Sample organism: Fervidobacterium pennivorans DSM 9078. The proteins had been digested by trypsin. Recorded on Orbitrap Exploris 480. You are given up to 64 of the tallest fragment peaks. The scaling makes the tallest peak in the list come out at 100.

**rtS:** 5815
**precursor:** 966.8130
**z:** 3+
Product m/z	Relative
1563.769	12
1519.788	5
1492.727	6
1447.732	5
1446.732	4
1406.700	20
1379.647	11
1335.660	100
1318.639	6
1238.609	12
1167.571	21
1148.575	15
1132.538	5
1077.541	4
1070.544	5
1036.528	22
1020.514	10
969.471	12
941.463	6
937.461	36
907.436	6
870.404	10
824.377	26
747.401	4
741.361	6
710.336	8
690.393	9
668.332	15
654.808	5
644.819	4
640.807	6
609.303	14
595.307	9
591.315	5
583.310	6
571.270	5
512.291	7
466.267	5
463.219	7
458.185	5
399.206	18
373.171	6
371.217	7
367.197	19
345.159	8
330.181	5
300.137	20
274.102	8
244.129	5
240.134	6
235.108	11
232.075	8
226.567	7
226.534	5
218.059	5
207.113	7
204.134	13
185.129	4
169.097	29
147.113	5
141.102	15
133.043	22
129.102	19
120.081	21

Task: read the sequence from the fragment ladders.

Precursor m/z 966.8130 at 3+ works out to 2897.417 Da neutral mass.

Here is the y series, read from the C-terminus and starting from water plus a proton (19.018):
y1 147.113: +128.095 = K
y2 204.134: +57.021 = G
y3 367.197: +163.063 = Y
y4 466.267: +99.070 = V
y5 595.307: +129.040 = E
y6 710.336: +115.029 = D
y7 824.377: +114.041 = N
y8 937.461: +113.084 = L/I
y9 1036.528: +99.067 = V
y10 1167.571: +131.043 = M
y11 1238.609: +71.038 = A
y12 1335.660: +97.051 = P
y13 1406.700: +71.040 = A
y14 1519.788: +113.088 = L/I
From the last y ion up to MH+: 1378.64 = an unresolved gap

b ladder, starting at 1.007 for a proton, read from the N-terminus:
b2 235.108: +234.101 = maybe A + Y, or F + S, or H + P; order not shown
b4 463.219: +228.111 = maybe D + L/I, or E + V, or M + P; order not shown
b5 591.315: +128.096 = K
b? 747.401: +156.086 = maybe R, or G + V; order not shown
b? 907.436: +160.035 = C(+57.02)
b? 1020.514: +113.078 = L/I
b? 1077.541: +57.027 = G
b? 1148.575: +71.034 = A
b? 1379.647: +231.072 = maybe A + C(+57.02); order not shown
b? 1492.727: +113.080 = L/I
b? 1563.769: +71.042 = A

So far the sequence reads (234.101 Da)(228.111 Da)K(156.086 Da)C(+57.02)LGA(231.072 Da)LAPAMVLNDEVYGK, with masses in place of the unread parts. Mass does not tell L from I, so L stands for either.

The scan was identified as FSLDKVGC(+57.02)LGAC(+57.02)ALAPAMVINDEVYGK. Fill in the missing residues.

Gap 234.101 -> FS (234.100)
Gap 228.111 -> LD (228.111)
Gap 156.086 -> VG (156.090)
Gap 231.072 -> C(+57.02)A (231.068)
The peptide's calculated mass is 2897.413 Da.

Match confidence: 0.99
Fragment matches: 1335.660 y12; 937.461 y8; 169.097 AP internal; 824.377 y7; 1036.528 y9; 133.043 Imm-C(cam); 120.081 Imm-F; 1167.571 y10; 300.137 PAM internal; 1406.700 y13; 129.102 y1-H2O; 367.197 y3; 399.206 PAMV internal; 1148.575 b11; 141.102 AP-CO internal; 668.332 y12++; 204.134 y2; 1238.609 y11; 1563.769 b15; 235.108 b2; 1379.647 b13; 1020.514 b9; 595.307 y5; 345.159 C(+57.02)AL internal; 710.336 y6; 232.075 AC(+57.02) internal; 207.113 a2; 512.291 PAMVI internal; 463.219 b4; 907.436 b8; 240.134 APA internal; 1492.727 b14; 1318.639 y12-NH3; 466.267 y4; 591.315 b5; 330.181 b3-H2O; 244.129 DK internal; 654.808 b12++; 458.185 NDEV internal; 1519.788 y14; 218.059 GC(+57.02) internal; 147.113 y1; 747.401 b7; 1077.541 b10; 185.129 AL internal